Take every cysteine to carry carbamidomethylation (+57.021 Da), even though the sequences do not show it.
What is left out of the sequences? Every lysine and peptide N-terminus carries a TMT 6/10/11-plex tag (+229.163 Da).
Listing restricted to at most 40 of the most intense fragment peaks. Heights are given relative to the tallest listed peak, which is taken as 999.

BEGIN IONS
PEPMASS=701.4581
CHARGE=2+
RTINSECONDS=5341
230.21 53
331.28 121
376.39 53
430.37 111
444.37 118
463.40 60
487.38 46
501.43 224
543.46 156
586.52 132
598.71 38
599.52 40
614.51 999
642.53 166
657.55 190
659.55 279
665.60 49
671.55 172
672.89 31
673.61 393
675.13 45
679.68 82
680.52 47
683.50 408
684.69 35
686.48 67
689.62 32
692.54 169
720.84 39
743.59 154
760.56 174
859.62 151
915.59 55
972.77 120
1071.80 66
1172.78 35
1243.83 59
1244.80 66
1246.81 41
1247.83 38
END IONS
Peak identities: y1 +K at 376.39, y2 +S at 463.40, y4 +PV at 659.55, y5 +T at 760.56, y6 +V at 859.62, y7 +I at 972.77, y8 +V at 1071.80, b1 +T at 331.28, b2 +V at 430.37, b3 +I at 543.46, b4 +V at 642.53, b5 +T at 743.59, a4 at 614.51, precursor-18(2+) at 692.54
Best hit: TVIVTPVSK (prob. 0.99)
Modifications: only the fixed ones | Molecular formula: C59[13C]8H118N12[15N]2O17 | Theoretical neutral mass: 1400.9008 Da | Intensity explained: 52% | Bond coverage: 7 of 8 | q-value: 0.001 | Peptide ends: one end was not made by the enzyme

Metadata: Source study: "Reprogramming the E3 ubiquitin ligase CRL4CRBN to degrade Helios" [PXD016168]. The material is from Homo sapiens. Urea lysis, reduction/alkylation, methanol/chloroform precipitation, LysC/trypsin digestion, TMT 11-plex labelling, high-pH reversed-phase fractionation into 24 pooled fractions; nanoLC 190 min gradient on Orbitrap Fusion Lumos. Sample conditions: run type: fraction series; strain: Jurkat; material: cells; health: T-cell acute lymphoblastic leukemia cell line; time: 4 hours; tmt channels: vehicle (DMSO) x3, ALV1 1 µM, ALV2 1 µM; fraction: 15. Proteolytic enzyme: trypsin. Peptides were fragmented with CID and the spectra were recorded on Orbitrap Fusion Lumos. Fragment masses are of low resolution, good to about 0.5 m/z.